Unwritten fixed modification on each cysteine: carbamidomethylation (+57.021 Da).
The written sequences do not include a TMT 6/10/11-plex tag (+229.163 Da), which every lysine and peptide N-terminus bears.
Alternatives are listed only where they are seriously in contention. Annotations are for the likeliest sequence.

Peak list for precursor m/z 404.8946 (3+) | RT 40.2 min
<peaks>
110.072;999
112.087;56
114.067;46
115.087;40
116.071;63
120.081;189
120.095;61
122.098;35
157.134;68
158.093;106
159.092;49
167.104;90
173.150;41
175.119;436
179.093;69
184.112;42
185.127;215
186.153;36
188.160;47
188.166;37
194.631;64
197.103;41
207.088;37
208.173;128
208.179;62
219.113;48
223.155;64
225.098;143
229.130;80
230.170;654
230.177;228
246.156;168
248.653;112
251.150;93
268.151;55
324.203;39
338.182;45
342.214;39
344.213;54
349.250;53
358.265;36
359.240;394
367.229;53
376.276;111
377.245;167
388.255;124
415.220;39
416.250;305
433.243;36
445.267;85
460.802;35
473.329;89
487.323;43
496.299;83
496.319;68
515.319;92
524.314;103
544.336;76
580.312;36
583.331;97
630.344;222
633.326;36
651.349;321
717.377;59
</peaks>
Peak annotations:
175.119 y1+ +R
246.156 y2+ +A
359.240 y3+ +L
496.299 y4+ +H
248.653 y4++
583.331 y5+ +S
416.250 b1+ +W
515.319 b2+ +V
630.344 b3+ +N[+0.9840]
717.377 b4+ +S
158.093 y1-NH3+
229.130 y2-NH3+
342.214 y3-NH3+
388.255 a1+
487.323 a2+
157.134 internal LA-CO
185.127 internal LA
197.103 internal SH-CO
207.088 internal SH-H2O
223.155 internal HL-CO
225.098 internal SH
251.150 internal HL
338.182 internal SHL
110.072 immonium H
112.087 immonium R-NH3
159.092 immonium W
230.170 tag ion
Suggested sequence: WVN[+0.9840]SHLAR, 0.99
Mods: deamidation on N3 | Chemical formula: C52[13C]4H86N15[15N]O14 | Theoretical neutral mass: 1211.6614 Da | Error: +0.5 ppm | Bonds covered: 7 of 7 | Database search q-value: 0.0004 | Measured neutral mass: 1211.662 Da | Stretches of unproven order: none

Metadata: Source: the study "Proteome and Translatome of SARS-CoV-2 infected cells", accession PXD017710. Derived from Homo sapiens. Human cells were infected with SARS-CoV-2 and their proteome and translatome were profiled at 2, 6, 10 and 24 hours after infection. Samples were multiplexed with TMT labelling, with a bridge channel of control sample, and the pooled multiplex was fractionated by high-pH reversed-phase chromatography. The sample: run type: fraction series; material: cells; fraction: 7. Proteins were cut into peptides with trypsin. Acquired on Q Exactive HF with HCD.